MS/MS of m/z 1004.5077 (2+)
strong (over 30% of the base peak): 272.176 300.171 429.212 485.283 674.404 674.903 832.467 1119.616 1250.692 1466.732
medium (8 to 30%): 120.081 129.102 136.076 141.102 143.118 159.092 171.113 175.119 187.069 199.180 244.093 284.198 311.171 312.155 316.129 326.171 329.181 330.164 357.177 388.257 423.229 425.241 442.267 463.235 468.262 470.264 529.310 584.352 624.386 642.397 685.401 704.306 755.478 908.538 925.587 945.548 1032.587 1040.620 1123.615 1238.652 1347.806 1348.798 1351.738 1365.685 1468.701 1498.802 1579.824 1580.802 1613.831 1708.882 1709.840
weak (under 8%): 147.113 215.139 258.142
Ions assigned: 175.119: y1 +R; 485.283: y4 +PNV; 584.352: y5 +V; 685.401: y6 +T; 832.467: y7 +F; 945.548: y8 +I; 1032.587: y9 +S; 1119.616: y10 +S; 1365.685: y12 +DM; 1466.732: y13 +T; 1579.824: y14 +L; 300.171: b2 +LW; 429.212: b3 +E; 272.176: a2; 215.139: LT internal; 311.171: VPN internal; 312.155: LTD-H2O internal; 316.129: WE internal; 330.164: LTD internal; 120.081: immonium F; 159.092: immonium W
Peptide candidates: {"LWELTDMSSIFTVPNVR": "90%"}
Modified residues: none
Calculated mass: 2007.0135 Da
Precursor error: -6.3 ppm
Explained intensity: 43%
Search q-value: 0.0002
Species: Mus musculus
Order taken from the database: L1-W2, D6-M7, P14-V16

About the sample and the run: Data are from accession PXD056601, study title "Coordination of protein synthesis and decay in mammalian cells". Taxon: Mus musculus. The digestion used trypsin. Instrument = Orbitrap Exploris 480; fragmentation = HCD.